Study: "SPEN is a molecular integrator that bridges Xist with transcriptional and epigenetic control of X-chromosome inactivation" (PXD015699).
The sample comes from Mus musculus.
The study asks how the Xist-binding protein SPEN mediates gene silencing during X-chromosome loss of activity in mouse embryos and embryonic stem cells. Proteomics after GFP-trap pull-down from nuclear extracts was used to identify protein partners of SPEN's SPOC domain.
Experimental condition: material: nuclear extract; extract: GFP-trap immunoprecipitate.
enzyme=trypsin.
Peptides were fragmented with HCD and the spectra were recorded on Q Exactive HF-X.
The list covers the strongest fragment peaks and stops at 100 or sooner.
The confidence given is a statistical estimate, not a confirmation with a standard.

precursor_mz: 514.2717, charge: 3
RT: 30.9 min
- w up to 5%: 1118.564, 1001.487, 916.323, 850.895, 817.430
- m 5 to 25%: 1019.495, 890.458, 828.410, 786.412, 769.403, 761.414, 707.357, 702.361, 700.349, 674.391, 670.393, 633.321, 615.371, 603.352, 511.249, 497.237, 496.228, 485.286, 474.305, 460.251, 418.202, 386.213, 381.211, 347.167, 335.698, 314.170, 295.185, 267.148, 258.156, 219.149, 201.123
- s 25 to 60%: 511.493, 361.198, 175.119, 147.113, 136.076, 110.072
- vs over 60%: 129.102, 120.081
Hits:
1. KFFVEESAEKQAK (confident, 99%)
Calculated monoisotopic mass: 1539.7933 Da | Error: -0.0 ppm | Matched intensity: 40% | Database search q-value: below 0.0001 | Organism: Mus musculus | Neutral mass: 1539.793 Da | Residues the ladder does not order: K1-F2, K10-A12
What each peak is:
129.10,y(1)-18
120.08,immonium F
147.11,y(1)
258.16,b(2)-18
201.12,y(2)-17
633.32,y(11)^2
761.41,y(7)
1019.50,y(9)
603.35,y(5)
674.39,y(6)
890.46,y(8)
381.21,y(7)^2
474.31,y(4)
1118.56,y(10)
1001.49,y(9)-18